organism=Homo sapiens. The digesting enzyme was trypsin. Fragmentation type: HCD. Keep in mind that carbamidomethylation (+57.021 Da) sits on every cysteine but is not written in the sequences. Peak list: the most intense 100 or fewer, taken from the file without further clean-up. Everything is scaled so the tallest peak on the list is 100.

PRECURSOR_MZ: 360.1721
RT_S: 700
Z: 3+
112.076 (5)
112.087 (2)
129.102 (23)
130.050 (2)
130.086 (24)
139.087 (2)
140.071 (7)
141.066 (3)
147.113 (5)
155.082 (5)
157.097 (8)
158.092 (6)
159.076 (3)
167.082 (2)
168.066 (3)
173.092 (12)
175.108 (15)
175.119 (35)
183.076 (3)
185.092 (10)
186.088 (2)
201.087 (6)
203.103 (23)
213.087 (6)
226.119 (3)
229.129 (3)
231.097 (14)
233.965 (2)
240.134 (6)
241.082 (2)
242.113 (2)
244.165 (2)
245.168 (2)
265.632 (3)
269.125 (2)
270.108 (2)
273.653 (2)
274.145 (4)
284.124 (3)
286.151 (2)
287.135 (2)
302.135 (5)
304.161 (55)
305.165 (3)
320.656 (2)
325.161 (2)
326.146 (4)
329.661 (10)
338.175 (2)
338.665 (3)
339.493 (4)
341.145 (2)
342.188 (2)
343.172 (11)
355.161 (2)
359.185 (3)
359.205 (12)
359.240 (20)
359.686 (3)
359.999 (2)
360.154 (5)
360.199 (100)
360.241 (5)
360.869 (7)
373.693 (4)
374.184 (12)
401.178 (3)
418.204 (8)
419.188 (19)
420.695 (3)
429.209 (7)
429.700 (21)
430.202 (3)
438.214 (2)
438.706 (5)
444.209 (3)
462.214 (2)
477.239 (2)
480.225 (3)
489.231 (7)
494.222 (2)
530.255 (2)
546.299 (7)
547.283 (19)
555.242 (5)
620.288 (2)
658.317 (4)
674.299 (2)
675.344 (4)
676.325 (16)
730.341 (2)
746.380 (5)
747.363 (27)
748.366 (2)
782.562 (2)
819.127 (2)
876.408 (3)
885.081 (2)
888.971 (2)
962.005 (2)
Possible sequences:
  TTEAEKN(+0.98)ER 99%
PTMs: deamidation on N7; Precursor mass error: +0.6 ppm; Intensity explained: 50%; Cleavages seen: 8 of 8; Protein match: Moesin (MSN, P26038); Neutral mass: 1077.494 Da; Order not fixed by the main ion series: none
Fragment assignments:
- y1, 175.119
- y2, 304.161
- y3, 419.188
- y4, 547.283
- y4^2, 274.145
- y5, 676.325
- y5^2, 338.665
- y6, 747.363
- y6^2, 374.184
- y7, 876.408
- y7^2, 438.706
- y8^2, 489.231
- b2, 203.103
- y1-NH3, 158.092
- y2-H2O, 286.151
- y2-NH3, 287.135
- y3-H2O, 401.178
- y4-NH3, 530.255
- y4-NH3^2, 265.632
- y5-H2O, 658.317
- y5-H2O^2, 329.661
- y6-NH3, 730.341
- y7-H2O^2, 429.700
- y8-H2O^2, 480.225
- b2-H2O, 185.092
- a2, 175.108
- internal-EA-CO, 173.092
- internal-EA-H2O, 183.076
- internal-EA, 201.087
- internal-TE-H2O, 213.087
- internal-TE, 231.097
- internal-TEA-H2O, 284.124
- internal-TEA, 302.135
- internal-AEKN(+0.98), 444.209
- imm R-NH3, 112.087
- y2 iso1, 305.165
- y7-H2O^2 iso1, 430.202
- y6 iso1, 748.366